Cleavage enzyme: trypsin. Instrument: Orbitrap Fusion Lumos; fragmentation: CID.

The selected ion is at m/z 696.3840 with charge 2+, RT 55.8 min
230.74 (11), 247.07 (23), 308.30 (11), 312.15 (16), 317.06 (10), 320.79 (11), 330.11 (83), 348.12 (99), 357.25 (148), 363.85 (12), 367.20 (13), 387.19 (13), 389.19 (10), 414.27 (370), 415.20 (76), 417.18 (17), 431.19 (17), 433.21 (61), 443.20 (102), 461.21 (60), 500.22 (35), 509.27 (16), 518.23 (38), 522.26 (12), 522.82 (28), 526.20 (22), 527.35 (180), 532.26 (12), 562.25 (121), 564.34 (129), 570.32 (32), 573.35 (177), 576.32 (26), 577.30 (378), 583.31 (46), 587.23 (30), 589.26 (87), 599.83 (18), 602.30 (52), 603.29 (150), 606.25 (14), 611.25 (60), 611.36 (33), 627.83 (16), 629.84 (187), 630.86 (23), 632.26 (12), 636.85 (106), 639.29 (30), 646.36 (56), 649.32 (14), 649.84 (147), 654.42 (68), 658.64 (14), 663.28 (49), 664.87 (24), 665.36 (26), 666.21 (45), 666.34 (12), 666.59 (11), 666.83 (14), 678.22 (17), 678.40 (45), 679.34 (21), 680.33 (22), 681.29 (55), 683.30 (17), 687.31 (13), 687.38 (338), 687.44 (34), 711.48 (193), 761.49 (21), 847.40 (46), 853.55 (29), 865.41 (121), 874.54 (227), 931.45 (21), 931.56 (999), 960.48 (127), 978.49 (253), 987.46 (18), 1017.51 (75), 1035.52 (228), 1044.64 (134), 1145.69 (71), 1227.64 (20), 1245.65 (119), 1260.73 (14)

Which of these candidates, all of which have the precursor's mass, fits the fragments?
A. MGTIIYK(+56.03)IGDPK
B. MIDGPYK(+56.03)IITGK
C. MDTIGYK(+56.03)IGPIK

Chosen: C (MDTIGYK(+56.03)IGPIK).

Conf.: probable, 90%
What each peak is: {"247.07": "b2+", "330.11": "b3-H2O+", "348.12": "b3+", "357.25": "y3+", "387.19": "internal-DTIG", "414.27": "y4+", "433.21": "b7++", "443.20": "b4-H2O+", "461.21": "b4+", "500.22": "b5-H2O+", "518.23": "b5+", "522.82": "y9++", "527.35": "y5+", "564.34": "y10-H2O++", "573.35": "y10++", "630.86": "y11++", "663.28": "b6-H2O+", "681.29": "b6+", "687.38": "prec-H2O++", "711.48": "y6+", "847.40": "b7-H2O+", "865.41": "b7+", "874.54": "y7+", "931.56": "y8+", "960.48": "b8-H2O+", "978.49": "b8+", "1017.51": "b9-H2O+", "1035.52": "b9+", "1044.64": "y9+", "1145.69": "y10+", "1227.64": "b11-H2O+", "1245.65": "b11+"}